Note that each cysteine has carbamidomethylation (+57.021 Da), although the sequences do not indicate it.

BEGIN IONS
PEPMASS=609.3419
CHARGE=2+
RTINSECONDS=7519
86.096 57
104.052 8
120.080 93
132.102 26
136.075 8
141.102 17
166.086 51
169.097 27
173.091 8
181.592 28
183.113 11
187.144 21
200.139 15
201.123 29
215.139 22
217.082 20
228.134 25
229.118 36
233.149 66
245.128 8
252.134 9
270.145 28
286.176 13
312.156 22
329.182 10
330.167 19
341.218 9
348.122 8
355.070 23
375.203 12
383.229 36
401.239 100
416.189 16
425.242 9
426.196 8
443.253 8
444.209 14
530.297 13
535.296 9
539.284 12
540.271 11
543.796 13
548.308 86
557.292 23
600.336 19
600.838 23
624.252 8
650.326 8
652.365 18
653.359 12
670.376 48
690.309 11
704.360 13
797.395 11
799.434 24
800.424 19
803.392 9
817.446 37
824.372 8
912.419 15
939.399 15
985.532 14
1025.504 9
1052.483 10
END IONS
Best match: IDTINLFPATL (high, 99%)
Mods: none
Calculated monoisotopic mass: 1216.6703 Da
Mass error: -0.9 ppm
Matched intensity: 76%
Cleavages seen: 8 of 10
From protein: Ceruloplasmin (CP, P00450)
Protein positions: 311-321
Observed mass: 1216.669 Da
Peptide ends: one end was not made by the enzyme
Peak annotations: immonium L/I = 86.10, immonium F = 120.08, y1 = 132.10, int PA-CO = 141.10, int PA = 169.10, int AT = 173.09, int IN-CO = 200.14, a2 = 201.12, y2-H2O = 215.14, int DT = 217.08, int IN = 228.13, b2 = 229.12, y2 = 233.15, int FP = 245.13, int PAT-H2O = 252.13, int PAT = 270.15, y3-H2O = 286.18, b3-H2O = 312.16, int TIN = 329.18, b3 = 330.17, int INL = 341.22, int NLF = 375.20, y4-H2O = 383.23, y4 = 401.24, b4-H2O = 425.24, b4 = 443.25, int DTIN = 444.21, y5-H2O = 530.30, b5-H2O = 539.28, b5-NH3 = 540.27, y5 = 548.31, b5 = 557.29, precursor-H2O++ = 600.34, precursor-H2O++ 13C = 600.84, b6-H2O = 652.37, b6 = 670.38, b7-H2O = 799.43, b7-NH3 = 800.42, b7 = 817.45, b9 = 985.53

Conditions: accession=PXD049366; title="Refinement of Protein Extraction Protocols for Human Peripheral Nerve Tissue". Organism: Homo sapiens. Proteolysis: trypsin. The instrument was Orbitrap Eclipse, and the fragmentation method was HCD.